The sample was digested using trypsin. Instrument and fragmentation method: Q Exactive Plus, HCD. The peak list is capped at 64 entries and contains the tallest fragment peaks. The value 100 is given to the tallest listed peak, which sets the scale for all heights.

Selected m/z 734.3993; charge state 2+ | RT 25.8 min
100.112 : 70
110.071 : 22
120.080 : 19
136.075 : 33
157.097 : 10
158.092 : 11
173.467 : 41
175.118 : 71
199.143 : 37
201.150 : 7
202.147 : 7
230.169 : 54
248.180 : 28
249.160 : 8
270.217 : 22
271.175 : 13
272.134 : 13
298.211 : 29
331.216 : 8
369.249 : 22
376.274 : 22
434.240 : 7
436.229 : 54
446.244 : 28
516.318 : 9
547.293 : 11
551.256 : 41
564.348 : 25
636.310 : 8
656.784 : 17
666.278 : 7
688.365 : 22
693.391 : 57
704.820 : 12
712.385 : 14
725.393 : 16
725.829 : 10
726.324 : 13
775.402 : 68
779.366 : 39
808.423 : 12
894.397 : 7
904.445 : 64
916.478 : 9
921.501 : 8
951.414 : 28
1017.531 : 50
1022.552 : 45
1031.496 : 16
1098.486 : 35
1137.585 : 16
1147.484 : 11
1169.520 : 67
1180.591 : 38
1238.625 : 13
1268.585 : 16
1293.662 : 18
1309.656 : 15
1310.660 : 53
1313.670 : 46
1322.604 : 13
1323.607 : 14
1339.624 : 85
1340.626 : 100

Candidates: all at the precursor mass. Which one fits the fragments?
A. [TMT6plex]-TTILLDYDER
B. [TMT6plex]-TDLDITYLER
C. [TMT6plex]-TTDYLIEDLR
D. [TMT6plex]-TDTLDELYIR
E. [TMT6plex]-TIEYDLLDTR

Final answer: D, [TMT6plex]-TDTLDELYIR. Matched fragment ions of the b and y series: 4 for A, 6 for B, 7 for C, 15 for D and 4 for E.

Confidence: 99%
Identified fragments:
- imm Y, 136.075
- y(1)-NH3, 158.092
- y(1), 175.118
- cleaved tag, 230.169
- y(2)-NH3, 271.175
- b(1), 331.216
- y(3)-NH3, 434.240
- b(2), 446.244
- b(3), 547.293
- y(4), 564.348
- y(5), 693.391
- prec-H2O++, 725.393
- b(5), 775.402
- y(6), 808.423
- b(6), 904.445
- y(7), 921.501
- b(7), 1017.531
- y(8), 1022.552
- y(9), 1137.585
- b(8), 1180.591
- b(9), 1293.662